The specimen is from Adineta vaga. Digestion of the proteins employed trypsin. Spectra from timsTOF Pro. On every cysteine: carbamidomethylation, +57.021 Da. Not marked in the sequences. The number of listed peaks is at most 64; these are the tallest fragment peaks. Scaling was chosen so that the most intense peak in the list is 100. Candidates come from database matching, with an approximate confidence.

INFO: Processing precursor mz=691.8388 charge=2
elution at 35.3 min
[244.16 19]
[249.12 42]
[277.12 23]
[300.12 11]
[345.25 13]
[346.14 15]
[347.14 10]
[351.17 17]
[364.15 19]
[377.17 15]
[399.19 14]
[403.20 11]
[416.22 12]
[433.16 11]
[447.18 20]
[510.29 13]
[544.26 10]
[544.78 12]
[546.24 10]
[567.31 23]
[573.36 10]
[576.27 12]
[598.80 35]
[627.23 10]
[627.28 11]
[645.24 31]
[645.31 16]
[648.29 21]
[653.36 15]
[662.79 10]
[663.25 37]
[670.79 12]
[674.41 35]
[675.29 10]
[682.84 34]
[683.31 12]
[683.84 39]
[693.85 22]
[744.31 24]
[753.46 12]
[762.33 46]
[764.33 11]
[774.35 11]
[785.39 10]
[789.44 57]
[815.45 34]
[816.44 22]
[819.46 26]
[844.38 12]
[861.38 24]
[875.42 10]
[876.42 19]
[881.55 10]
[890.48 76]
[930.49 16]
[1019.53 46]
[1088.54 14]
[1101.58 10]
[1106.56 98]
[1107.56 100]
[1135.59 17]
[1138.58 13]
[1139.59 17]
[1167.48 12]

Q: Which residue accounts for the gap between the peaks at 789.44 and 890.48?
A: The gap equals 101.04 and corresponds to threonine (T), which has a residue mass of 101.05.

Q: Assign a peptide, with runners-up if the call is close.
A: FESETDTEVVVK [0.99]

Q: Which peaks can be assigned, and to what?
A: 345.25 -> y3 | 573.36 -> y5 | 674.41 -> y6 | 789.44 -> y7 | 890.48 -> y8 | 1019.53 -> y9 | 1106.56 -> y10 | 277.12 -> b2 | 364.15 -> b3 | 1088.54 -> y10-H2O | 544.78 -> y10-H2O++ | 346.14 -> b3-H2O | 249.12 -> a2 | 682.84 -> precursor-H2O++ | 433.16 -> int(SETD) | 1107.56 -> y10 isotope

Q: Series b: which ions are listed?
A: b2 and b3.